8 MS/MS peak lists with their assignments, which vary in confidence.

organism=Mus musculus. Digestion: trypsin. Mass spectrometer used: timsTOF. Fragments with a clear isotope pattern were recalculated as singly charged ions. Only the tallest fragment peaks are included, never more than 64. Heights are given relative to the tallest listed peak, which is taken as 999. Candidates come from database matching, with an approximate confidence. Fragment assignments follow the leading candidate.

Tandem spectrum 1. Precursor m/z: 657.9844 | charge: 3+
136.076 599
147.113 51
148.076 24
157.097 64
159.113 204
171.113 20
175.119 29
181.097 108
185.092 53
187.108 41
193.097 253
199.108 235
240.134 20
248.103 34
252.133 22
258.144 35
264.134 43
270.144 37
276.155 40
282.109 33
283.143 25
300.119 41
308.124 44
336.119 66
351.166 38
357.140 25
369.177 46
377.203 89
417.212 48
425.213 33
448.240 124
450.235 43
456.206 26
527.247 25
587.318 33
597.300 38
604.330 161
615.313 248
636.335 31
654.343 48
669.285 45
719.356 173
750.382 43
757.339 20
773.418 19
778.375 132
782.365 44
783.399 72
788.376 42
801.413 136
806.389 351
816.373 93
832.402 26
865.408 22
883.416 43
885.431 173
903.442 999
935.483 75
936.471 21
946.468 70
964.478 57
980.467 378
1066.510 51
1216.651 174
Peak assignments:
147.113 y1
276.155 y2
377.203 y3
448.240 y4
604.330 y6
719.356 y7
806.389 y8
903.442 y9
1066.510 y10
187.108 b2
258.144 y2-H2O
788.376 y8-H2O
885.431 y9-H2O
159.113 a2
157.097 int GV
171.113 int VA
185.092 int PS
282.109 int PSD-H2O
300.119 int PSD
357.140 int PSDG
456.206 int PSDGV
527.247 int PSDGVA
136.076 Imm-Y
Interpretation: SVPM[Carbamidomethyl]STVFYPSDGVATEK
Confidence: 0.35
Runners-up: [Carbamidomethyl]-SVPMSTVFYPSDGVATEK (0.20); anything else (0.45)

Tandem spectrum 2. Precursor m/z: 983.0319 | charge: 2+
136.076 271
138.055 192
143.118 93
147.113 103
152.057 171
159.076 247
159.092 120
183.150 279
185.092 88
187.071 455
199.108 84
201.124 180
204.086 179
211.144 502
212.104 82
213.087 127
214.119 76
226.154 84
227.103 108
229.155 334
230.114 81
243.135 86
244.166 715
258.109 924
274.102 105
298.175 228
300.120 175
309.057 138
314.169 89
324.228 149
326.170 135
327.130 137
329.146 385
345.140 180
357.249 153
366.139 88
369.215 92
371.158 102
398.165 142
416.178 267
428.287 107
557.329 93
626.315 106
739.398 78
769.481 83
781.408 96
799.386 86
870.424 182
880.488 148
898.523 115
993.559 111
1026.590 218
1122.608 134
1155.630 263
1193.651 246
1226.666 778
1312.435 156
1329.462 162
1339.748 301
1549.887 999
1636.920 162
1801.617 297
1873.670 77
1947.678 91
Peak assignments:
147.113 y1
244.166 y2
357.249 y3
428.287 y4
557.329 y5
769.481 y7
898.523 y8
1026.590 y9
1155.630 y10
1226.666 y11
1339.748 y12
1549.887 y14
1636.920 y15
187.071 b2
258.109 b3
329.146 b4
416.178 b5
626.315 b7
739.398 b8
226.154 y2-H2O
398.165 b5-H2O
159.076 a2
230.114 a3
183.150 int PL-CO
185.092 int SP
211.144 int PL
214.119 int AAA
243.135 int LE
298.175 int SPL
314.169 int IAE
324.228 int PLI
369.215 int ASPL
Interpretation: DAAASPLIAEQEVLEALPK
Confidence: 0.99
Precursor error: +1.3 ppm; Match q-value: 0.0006; Protein: Neutral cholesterol ester hydrolase 1 (Nceh1, Q8BLF1); Organism: Mus musculus

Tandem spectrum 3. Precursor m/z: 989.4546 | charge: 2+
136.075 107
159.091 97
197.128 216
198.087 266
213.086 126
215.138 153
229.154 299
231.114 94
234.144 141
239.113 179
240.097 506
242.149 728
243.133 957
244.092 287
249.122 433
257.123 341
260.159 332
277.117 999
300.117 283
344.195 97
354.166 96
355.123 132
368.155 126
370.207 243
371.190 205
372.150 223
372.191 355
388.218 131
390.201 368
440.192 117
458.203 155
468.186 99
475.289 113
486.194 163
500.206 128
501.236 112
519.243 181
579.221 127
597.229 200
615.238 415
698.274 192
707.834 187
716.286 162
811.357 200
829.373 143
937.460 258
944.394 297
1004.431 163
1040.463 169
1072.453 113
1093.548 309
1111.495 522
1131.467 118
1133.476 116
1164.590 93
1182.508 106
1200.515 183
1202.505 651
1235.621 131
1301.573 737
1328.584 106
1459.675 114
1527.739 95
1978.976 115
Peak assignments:
260.159 y2
388.218 y3
1459.675 y12
277.117 b2
390.201 b3
519.243 b4
1004.431 b8
1133.476 b9
242.149 y2-H2O
243.133 y2-NH3
370.207 y3-H2O
371.190 y3-NH3
372.191 b3-H2O
501.236 b4-H2O
249.122 a2
300.117 int PDS
372.150 int DQQ
486.194 int PDSW
500.206 int DQQQ
615.238 int PDSWE
716.286 int PDSWET
159.091 Imm-W
Interpretation: EFLEPDSWETLDQQQL
Confidence: 0.90
Precursor error: -2.9 ppm; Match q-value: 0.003; Protein: Nucleobindin-2 (Nucb2, P81117); Organism: Mus musculus

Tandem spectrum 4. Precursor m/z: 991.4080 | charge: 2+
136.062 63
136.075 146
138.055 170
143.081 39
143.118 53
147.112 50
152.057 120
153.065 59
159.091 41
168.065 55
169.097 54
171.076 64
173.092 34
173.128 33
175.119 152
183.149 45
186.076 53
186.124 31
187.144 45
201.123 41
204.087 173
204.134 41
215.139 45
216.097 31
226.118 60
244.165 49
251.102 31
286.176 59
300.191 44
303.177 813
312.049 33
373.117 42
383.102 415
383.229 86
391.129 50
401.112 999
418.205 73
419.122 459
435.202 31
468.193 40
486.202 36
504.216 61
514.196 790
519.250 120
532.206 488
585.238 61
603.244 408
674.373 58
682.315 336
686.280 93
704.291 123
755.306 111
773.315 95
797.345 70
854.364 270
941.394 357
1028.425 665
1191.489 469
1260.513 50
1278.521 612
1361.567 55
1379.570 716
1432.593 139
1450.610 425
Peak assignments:
175.119 y1
303.177 y2
418.205 y3
519.250 y4
682.315 y5
797.345 y6
854.364 y7
941.394 y8
1028.425 y9
1191.489 y10
1278.521 y11
1379.570 y12
1450.610 y13
419.122 b4
532.206 b5
603.244 b6
704.291 b7
1260.513 y11-H2O
1361.567 y12-H2O
1432.593 y13-H2O
401.112 b4-H2O
514.196 b5-H2O
585.238 b6-H2O
686.280 b7-H2O
773.315 b8-H2O
391.129 a4
173.092 int AT
187.144 int TL-CO
215.139 int TL
251.102 int SY
286.176 int TLA
136.075 Imm-Y
Interpretation: C[Pyro-carbamidomethyl]SSTLATSYSSGDYTDQR
Confidence: 0.70
Runners-up: anything else (0.30)

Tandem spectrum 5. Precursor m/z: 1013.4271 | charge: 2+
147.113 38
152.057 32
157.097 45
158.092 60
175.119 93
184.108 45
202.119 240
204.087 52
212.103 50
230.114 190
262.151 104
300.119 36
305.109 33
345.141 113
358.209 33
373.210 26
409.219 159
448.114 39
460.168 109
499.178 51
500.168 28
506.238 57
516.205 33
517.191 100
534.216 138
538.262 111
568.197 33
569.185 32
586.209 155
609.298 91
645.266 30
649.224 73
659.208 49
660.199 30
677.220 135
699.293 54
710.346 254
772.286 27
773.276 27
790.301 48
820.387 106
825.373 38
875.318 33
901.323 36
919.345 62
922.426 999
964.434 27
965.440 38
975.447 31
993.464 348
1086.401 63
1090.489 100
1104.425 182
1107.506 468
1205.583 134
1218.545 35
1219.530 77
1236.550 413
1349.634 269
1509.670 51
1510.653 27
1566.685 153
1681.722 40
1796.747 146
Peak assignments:
175.119 y1
262.151 y2
409.219 y3
538.262 y4
609.298 y5
710.346 y6
825.373 y7
922.426 y8
993.464 y9
1107.506 y10
1236.550 y11
1349.634 y12
1509.670 y13
1566.685 y14
1681.722 y15
1796.747 y16
230.114 b2
345.141 b3
460.168 b4
517.191 b5
677.220 b6
790.301 b7
919.345 b8
1104.425 b10
158.092 y1-NH3
975.447 y9-H2O
1090.489 y10-NH3
1218.545 y11-H2O
1219.530 y11-NH3
212.103 b2-H2O
499.178 b5-H2O
659.208 b6-H2O
772.286 b7-H2O
202.119 a2
649.224 a6
448.114 int DDGC[Carbamidomethyl]
Interpretation: [Carbamidomethyl]-TADDGC[Carbamidomethyl]LENAPDTAEFSR
Confidence: 0.35
Runners-up: anything else (0.65)

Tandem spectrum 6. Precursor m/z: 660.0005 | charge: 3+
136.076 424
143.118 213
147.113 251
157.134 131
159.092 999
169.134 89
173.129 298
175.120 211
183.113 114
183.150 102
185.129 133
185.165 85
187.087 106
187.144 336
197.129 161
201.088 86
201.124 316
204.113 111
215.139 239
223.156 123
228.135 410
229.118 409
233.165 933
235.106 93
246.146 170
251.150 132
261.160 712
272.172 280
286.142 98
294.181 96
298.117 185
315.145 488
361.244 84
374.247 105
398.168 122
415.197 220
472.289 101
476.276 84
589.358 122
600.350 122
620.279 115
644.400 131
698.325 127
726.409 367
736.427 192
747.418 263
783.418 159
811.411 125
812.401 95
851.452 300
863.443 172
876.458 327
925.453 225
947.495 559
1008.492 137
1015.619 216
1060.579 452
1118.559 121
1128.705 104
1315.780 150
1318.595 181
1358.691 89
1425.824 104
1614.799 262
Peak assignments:
147.113 y1
361.244 y3
476.276 y4
589.358 y5
736.427 y6
851.452 y7
228.135 b2
698.325 b5
811.411 b6
925.453 b7
1008.492 b8-H2O
783.418 a6
Interpretation: LNEH[Carbamidomethyl]FLNTTDFLDTIK
Confidence: 0.25
Runners-up: LNE[Carbamidomethyl]HFLNTTDFLDTIK (0.10); anything else (0.65)

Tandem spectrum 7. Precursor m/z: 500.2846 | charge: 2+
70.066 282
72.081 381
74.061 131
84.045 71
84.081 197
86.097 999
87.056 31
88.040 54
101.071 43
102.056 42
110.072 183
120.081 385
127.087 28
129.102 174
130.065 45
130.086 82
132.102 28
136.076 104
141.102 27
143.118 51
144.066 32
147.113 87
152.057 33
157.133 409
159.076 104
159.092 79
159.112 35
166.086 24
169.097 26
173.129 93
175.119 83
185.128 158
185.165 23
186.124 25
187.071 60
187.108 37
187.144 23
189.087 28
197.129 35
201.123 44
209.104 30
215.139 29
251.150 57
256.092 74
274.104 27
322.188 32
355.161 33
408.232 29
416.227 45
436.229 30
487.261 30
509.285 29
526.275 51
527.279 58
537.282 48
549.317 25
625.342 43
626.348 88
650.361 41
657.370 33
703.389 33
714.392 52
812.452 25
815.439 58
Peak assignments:
166.086 y1
416.227 y3
487.261 y4
657.370 y6
714.392 y7
815.439 y8
185.128 b2
703.389 b8-H2O
157.133 a2
159.076 int TG
187.144 int LT-CO
197.129 int LT-H2O
209.104 int AH
215.139 int LT
251.150 int HL
322.188 int IAH
74.061 Imm-T
86.097 Imm-L/I
110.072 Imm-H
120.081 Imm-F
Interpretation: ALTGGIAHLF
Confidence: 0.80
Runners-up: anything else (0.20)

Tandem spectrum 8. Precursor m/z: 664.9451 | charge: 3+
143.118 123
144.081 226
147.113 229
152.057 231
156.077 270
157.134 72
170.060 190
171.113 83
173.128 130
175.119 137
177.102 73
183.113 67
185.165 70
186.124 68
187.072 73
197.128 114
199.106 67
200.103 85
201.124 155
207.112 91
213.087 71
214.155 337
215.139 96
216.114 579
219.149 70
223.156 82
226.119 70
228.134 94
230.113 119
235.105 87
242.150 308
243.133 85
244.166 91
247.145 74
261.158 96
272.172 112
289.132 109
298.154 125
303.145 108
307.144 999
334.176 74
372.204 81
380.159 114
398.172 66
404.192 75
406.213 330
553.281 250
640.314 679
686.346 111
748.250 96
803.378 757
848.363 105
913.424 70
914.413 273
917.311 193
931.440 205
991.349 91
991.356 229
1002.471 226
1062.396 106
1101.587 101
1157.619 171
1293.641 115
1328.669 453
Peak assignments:
147.113 y1
307.144 y2
406.213 y3
553.281 y4
640.314 y5
803.378 y6
931.440 y7
1002.471 y8
372.204 b2
991.356 b7
1062.396 b8
289.132 y2-H2O
913.424 y7-H2O
914.413 y7-NH3
216.114 a1
187.072 int DA
200.103 int AQ
219.149 int FV-CO
247.145 int FV
334.176 int SFV
380.159 int YSF-H2O
398.172 int YSF
Interpretation: [Carbamidomethyl]-WKDDNC[Carbamidomethyl]DAQYSFVC[Carbamidomethyl]K
Confidence: 0.25
Runners-up: WK[Carbamidomethyl]DDNC[Carbamidomethyl]DAQYSFVC[Carbamidomethyl]K (0.15); WKDDNC[Carbamidomethyl]D[Carbamidomethyl]AQYSFVC[Carbamidomethyl]K (0.10); WKDD[Carbamidomethyl]NC[Carbamidomethyl]DAQYSFVC[Carbamidomethyl]K (0.10); anything else (0.40)